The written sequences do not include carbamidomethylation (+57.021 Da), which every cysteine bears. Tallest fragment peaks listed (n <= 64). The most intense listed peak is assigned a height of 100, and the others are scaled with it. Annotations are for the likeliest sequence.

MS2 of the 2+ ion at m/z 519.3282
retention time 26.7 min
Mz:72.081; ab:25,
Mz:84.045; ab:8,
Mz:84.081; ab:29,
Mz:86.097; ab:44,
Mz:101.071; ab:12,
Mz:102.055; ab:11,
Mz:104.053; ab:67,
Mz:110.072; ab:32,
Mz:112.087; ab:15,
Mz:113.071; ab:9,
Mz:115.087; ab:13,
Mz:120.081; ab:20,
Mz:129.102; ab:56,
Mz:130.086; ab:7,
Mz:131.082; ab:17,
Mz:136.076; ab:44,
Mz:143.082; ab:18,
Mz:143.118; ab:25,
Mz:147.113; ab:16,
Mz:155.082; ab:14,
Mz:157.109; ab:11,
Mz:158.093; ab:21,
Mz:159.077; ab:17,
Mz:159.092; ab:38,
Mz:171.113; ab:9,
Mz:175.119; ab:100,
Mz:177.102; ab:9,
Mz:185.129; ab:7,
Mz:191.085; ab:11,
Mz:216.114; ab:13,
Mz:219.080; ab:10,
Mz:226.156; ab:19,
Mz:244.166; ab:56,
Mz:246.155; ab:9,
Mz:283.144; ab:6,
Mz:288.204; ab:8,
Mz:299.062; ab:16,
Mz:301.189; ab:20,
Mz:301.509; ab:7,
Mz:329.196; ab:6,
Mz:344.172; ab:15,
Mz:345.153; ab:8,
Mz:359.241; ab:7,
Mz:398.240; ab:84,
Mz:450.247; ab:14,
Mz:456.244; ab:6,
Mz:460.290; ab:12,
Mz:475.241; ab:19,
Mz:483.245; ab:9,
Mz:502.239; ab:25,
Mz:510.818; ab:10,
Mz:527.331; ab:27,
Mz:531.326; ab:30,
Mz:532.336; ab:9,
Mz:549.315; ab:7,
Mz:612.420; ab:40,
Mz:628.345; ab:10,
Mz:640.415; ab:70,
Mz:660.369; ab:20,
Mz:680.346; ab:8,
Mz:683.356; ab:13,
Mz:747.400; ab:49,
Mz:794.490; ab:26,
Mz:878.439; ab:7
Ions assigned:
- y4, 398.240
- b6, 640.415
- y2, 244.166
- y1-H2O, 129.102
- Imm-L/I, 86.097
- a6, 612.420
- Imm-K-NH3, 84.081
- b5, 527.331
- b8, 794.490
- Imm-V, 72.081
- y3, 301.189
- y2-H2O, 226.156
- y1, 147.113
- Imm-R-NH3, 112.087
- p-NH3^2+, 510.818
- y1-NH3, 130.086
Likeliest peptide: RVVTAIPGPK (confidence 99%)
Modifications: none | Mass error: +2.4 ppm | Bonds covered: 5 of 9 | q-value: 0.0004 | Order taken from the database: R1-A5
Likely interfering peptide: ASMSEATLAR (2+, m/z 518.76): b2 159.077, y1 175.119, y2 246.155, y3 359.241, y4 460.290, y5 531.326, y6 660.369, y7 747.400, y8 878.439

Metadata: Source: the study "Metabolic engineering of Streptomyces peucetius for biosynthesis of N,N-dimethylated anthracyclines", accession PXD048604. The sample was taken from Streptomyces peucetius subsp. caesius. Proteins were cut into peptides with trypsin. The peptide ions were fragmented by HCD; the mass spectrometer was Q Exactive HF.